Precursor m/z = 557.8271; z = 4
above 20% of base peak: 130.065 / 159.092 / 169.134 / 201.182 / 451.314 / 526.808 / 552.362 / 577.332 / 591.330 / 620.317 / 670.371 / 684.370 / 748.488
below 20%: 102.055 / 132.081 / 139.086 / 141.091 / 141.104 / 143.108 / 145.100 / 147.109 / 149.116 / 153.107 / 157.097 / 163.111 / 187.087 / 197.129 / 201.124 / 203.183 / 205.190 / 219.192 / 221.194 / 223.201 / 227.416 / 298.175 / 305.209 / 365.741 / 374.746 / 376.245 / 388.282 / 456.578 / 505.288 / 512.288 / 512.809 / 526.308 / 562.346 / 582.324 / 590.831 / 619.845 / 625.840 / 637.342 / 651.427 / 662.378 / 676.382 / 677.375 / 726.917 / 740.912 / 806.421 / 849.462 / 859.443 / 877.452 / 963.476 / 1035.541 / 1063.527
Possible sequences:
  [iTRAQ8plex]-AEDK[iTRAQ8plex]EWLPVTK[iTRAQ8plex] (0.99)
Formula: C81[13C]21H166N23[15N]3O28
Calculated mass: 2227.2980 Da
Precursor mass error: -8.4 ppm
Bond coverage: 10 of 10
Neutral mass: 2227.279 Da
Ion assignments: 102.055 immonium E | 159.092 immonium W | 169.134 int PV-CO | 197.129 int PV | 298.175 int PVT | 305.209 tag ion | 365.741 y4-H2O 2+ | 374.746 y4 2+ | 376.245 b1 | 451.314 y1 | 505.288 b2 | 526.808 b4 2+ | 552.362 y2 | 562.346 int K[iTRAQ8plex]E | 582.324 b5-H2O 2+ | 591.330 b5 2+ | 620.317 b3 | 651.427 y3 | 677.375 int EDK[iTRAQ8plex] | 684.370 b6 2+ | 740.912 b7 2+ | 748.488 y4

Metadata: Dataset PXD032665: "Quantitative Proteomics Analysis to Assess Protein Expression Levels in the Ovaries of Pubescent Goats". The biological source of the sample is Capra hircus. Proteins were cut into peptides with trypsin. Run on Q Exactive HF.